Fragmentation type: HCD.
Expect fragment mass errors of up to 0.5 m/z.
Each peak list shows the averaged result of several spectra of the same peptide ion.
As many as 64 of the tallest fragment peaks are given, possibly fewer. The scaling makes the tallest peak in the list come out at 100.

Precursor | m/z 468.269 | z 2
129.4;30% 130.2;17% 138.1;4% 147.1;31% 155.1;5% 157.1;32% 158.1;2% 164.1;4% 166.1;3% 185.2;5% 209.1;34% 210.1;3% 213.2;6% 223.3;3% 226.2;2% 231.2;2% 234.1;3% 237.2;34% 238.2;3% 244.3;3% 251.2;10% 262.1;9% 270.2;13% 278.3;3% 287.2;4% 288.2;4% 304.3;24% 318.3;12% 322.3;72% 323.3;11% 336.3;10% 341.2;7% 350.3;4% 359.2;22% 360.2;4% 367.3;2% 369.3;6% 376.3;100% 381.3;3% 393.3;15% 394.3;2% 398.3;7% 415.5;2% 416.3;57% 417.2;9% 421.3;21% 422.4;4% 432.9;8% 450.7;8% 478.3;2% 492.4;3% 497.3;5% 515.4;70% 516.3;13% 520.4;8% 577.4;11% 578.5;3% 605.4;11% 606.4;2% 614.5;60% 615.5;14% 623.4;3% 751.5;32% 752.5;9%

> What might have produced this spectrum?
ALHVVGPDK
Match confidence: 99%
Alternatives: none

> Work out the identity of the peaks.
y1 at 147.1, a2 at 157.1, b2 at 185.2, y2-H2O at 244.3, y2 at 262.1, b3-H2O at 304.3, b3 at 322.3, y3-H2O at 341.2, y3 at 359.2, y3 13C at 360.2, y7²⁺ at 376.3, y4-H2O at 398.3, y4 at 416.3, y4 13C at 417.2, b4 at 421.3, b4 13C at 422.4, y8²⁺ at 432.9, a5 at 492.4, y5-H2O at 497.3, y5 at 515.4, y5 13C at 516.3, b5 at 520.4, b6 at 577.4, b6 13C at 578.5, y6 at 614.5, y6 13C at 615.5, y7 at 751.5, y7 13C at 752.5

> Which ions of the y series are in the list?
y1, y2, y3, y4, y5, y6, y7 and y8.

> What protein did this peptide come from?
1-Cys peroxiredoxin PER1 (PER1, A2SZW8), residues 137 to 145.